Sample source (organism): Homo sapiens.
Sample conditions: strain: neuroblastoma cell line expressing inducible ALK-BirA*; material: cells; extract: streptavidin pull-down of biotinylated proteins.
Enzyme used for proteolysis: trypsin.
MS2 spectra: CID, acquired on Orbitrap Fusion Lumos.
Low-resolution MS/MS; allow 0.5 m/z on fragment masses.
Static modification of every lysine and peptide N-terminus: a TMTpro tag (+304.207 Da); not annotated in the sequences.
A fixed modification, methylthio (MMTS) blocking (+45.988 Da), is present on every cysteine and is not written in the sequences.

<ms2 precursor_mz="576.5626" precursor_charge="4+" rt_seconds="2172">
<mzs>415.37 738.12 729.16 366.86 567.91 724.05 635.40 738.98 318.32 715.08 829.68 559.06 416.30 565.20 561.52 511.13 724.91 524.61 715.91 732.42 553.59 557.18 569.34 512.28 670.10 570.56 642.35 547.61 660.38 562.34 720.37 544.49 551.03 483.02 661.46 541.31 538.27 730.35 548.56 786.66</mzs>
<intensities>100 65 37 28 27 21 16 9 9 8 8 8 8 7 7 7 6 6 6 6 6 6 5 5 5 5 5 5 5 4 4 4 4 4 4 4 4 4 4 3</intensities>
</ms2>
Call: TYTVNHETSHPPPSK, very strong
Modifications: only the fixed ones; Molecular formula: C90[13C]14H161N23[15N]4O31; Calculated monoisotopic mass: 2302.2203 Da; Share of listed intensity explained: 49%; From protein: Calmin (CLMN, Q96JQ2); Location: 335-349; Organism: Homo sapiens; Order not shown by the fragments: T1-Y2, T3-H10, S14-K15
Identified fragments: 318.32 -> y3++ | 366.86 -> y4++ | 415.37 -> y5++ | 538.27 -> y2 | 541.31 -> a2 | 569.34 -> b2 | 635.40 -> y3 | 732.42 -> y4 | 738.12 -> b10++